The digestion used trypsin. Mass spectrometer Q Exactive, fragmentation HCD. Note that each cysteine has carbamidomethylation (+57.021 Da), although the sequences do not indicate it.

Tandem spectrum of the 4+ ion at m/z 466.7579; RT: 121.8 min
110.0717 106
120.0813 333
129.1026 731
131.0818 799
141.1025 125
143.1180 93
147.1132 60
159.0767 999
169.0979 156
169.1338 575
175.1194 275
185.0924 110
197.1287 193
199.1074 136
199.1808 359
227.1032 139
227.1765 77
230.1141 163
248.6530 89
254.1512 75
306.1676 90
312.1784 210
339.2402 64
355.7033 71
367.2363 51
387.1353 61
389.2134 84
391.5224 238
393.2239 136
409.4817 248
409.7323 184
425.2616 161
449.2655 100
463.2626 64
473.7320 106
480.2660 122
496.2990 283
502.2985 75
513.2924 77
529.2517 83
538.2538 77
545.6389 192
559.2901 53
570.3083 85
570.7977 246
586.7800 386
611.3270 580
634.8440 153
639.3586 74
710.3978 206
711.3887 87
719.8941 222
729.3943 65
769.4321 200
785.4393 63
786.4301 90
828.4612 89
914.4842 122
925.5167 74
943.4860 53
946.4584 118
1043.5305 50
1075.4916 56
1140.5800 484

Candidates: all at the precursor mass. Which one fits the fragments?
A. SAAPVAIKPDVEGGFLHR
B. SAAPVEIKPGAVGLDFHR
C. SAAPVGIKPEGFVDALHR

Choose C, SAAPVGIKPEGFVDALHR. Counting the matched b and y ions gives 11 for A, 10 for B and 21 for C.

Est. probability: 0.99
Explained peaks: 110.0717 imm(H), 120.0813 imm(F), 131.0818 a2+, 141.1025 int AP-CO, 159.0767 b2+, 169.0979 int AP, 169.1338 int PV-CO, 175.1194 y1+, 197.1287 int PV, 199.1074 int PE-CO, 227.1032 int PE, 230.1141 b3+, 248.6530 y4++, 254.1512 int PVG, 306.1676 y5++, 312.1784 y2+, 339.2402 int IKP, 355.7033 y6++, 367.2363 int PVGI, 409.4817 y15++++, 409.7323 y15++++ isotope, 425.2616 y3+, 480.2660 y13+++, 496.2990 y4+, 513.2924 y14+++, 545.6389 y15+++, 570.7977 y10++, 611.3270 y5+, 634.8440 y11++, 710.3978 y6+, 719.8941 y13++, 769.4321 y14++, 914.4842 y8+, 1043.5305 y9+, 1140.5800 y10+